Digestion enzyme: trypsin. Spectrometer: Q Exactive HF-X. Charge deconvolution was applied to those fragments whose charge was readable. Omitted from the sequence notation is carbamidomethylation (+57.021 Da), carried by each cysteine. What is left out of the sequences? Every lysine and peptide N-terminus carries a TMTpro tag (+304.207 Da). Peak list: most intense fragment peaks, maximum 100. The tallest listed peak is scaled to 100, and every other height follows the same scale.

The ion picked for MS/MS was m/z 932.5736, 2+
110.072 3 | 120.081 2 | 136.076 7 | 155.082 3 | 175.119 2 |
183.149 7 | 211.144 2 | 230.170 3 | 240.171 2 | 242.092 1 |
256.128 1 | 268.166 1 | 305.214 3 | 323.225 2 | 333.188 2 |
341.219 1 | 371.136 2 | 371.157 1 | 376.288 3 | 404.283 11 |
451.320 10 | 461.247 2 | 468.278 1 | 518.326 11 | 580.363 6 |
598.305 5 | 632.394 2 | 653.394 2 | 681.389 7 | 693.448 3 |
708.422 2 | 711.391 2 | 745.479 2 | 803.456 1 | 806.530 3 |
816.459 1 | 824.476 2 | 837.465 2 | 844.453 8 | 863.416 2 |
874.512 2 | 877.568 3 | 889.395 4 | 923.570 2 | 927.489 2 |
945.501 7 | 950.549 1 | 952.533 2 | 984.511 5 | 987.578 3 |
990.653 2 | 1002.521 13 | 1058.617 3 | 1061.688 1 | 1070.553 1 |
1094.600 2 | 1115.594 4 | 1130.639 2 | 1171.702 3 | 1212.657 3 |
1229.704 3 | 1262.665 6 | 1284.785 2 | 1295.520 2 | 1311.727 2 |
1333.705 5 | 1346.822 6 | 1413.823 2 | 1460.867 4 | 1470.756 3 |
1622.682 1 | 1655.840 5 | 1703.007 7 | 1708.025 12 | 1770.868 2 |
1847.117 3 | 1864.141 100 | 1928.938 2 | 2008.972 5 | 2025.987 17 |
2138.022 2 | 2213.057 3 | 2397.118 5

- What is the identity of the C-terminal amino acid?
  K (lysine).

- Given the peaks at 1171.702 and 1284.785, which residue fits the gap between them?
  Observed difference: 113.083. Matching residue: leucine or isoleucine (L/I). Residue mass: 113.084.

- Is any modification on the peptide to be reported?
  Nope.

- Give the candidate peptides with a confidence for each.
  VNPSTALALLEK (confident)

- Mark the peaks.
  m/z 305.21: cleaved tag
m/z 376.29: a_1
m/z 404.28: b_1
m/z 451.32: y_1
m/z 518.33: b_2
m/z 580.36: y_2
m/z 693.45: y_3
m/z 803.46: b_5
m/z 806.53: y_4
m/z 877.57: y_5
m/z 923.57: precursor-H2O++
m/z 987.58: b_7
m/z 990.65: y_6
m/z 1058.62: b_8
m/z 1061.69: y_7
m/z 1171.70: b_9
m/z 1284.79: b_10
m/z 1346.82: y_10
m/z 1413.82: b_11
m/z 1460.87: y_11
m/z 1864.14: precursor

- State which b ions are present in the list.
  b1, b2, b5, b7, b8, b9, b10 and b11.

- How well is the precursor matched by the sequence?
  The calculated value is m/z 932.5736, and the resulting error is 0.0 ppm.